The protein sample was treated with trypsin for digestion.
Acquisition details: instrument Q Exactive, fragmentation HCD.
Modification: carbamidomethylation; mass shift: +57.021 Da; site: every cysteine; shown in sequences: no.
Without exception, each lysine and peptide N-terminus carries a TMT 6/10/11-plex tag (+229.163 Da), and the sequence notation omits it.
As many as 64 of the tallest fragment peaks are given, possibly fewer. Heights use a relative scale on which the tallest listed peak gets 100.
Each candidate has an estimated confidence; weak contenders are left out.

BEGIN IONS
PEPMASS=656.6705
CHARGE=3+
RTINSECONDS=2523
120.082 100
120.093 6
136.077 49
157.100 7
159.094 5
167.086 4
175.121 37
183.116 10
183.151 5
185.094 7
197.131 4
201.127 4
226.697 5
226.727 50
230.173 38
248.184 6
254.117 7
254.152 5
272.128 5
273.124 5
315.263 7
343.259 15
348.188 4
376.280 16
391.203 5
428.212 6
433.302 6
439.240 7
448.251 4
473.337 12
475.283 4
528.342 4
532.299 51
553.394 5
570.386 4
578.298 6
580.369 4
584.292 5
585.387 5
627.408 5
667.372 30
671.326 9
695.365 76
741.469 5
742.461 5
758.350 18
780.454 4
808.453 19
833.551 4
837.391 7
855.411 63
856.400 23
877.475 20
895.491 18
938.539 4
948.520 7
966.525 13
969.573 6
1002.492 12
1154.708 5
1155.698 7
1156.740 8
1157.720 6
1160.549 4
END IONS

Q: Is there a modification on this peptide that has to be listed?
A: Nope.

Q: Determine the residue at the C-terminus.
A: Arginine [R].

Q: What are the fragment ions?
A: 175.121 [y1], 584.292 [y4], 671.326 [y5], 758.350 [y6], 855.411 [y7], 428.212 [y7++], 1002.492 [y8], 1160.549 [y10], 475.283 [b3], 532.299 [b4], 695.365 [b5], 808.453 [b6], 895.491 [b7], 966.525 [b8], 273.124 [y2-NH3], 837.391 [y7-H2O], 877.475 [b7-H2O], 948.520 [b8-H2O], 667.372 [a5], 780.454 [a6], 938.539 [a8], 157.100 [PS-CO internal], 167.086 [PS-H2O internal], 183.116 [LS-H2O internal], 185.094 [PS internal], 201.127 [LS internal], 254.117 [PSS-H2O internal], 272.128 [PSS internal], 120.082 [immonium F], 136.077 [immonium Y], 230.173 [whole tag], 856.400 [y7 isotope]

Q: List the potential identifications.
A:
#1 SGTGYLSAFPSSFFDR | high, 99%

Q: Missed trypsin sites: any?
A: Count: 0.